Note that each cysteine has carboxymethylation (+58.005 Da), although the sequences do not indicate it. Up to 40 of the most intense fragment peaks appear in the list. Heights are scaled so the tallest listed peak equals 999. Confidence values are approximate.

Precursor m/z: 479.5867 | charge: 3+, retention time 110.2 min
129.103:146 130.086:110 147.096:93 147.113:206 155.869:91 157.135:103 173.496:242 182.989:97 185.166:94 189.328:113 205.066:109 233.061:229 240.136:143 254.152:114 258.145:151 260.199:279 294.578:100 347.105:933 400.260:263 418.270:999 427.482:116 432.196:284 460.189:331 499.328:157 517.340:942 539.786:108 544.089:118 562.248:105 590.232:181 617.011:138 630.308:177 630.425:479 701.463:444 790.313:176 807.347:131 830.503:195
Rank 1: CANLFEALVGTLK
Confidence in the match: very strong, 99%
PTMs: only the fixed ones; Calculated mass: 1435.7381 Da; Share of listed intensity explained: 79%; Bond coverage: 10 of 12; Organism: Mus musculus
Explained peaks:
129.103 146 y(1)-H2O
130.086 110 y(1)-NH3
147.096 93 ?
147.113 206 y(1)
155.869 91 ?
157.135 103 ?
173.496 242 ?
182.989 97 ?
185.166 94 ?
189.328 113 ?
205.066 109 a(2)
233.061 229 b(2)
240.136 143 internal VGT-H2O
254.152 114 ?
258.145 151 internal VGT
260.199 279 y(2)
294.578 100 ?
347.105 933 b(3)
400.260 263 y(4)-H2O
418.270 999 y(4)
427.482 116 ?
432.196 284 a(4)
460.189 331 b(4)
499.328 157 y(5)-H2O
517.340 942 y(5)
539.786 108 ?
544.089 118 ?
562.248 105 ?
590.232 181 b(5)-NH3
617.011 138 ?
630.308 177 ?
630.425 479 y(6)
701.463 444 y(7)
790.313 176 b(7)-NH3
807.347 131 b(7)
830.503 195 y(8)

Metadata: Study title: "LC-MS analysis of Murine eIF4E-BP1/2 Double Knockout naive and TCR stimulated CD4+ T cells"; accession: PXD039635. Organism(s): Mus musculus. Sorted naive CD4+ T cells lysed in RIPA, run into a stacking gel band, reduced, alkylated, trypsin digested; nanoLC (C18, 3 h gradient) on Orbitrap Fusion, HCD. Conditions of this sample: material: CD4+ T cells. Digestion enzyme: trypsin. Acquisition was done on Orbitrap Fusion.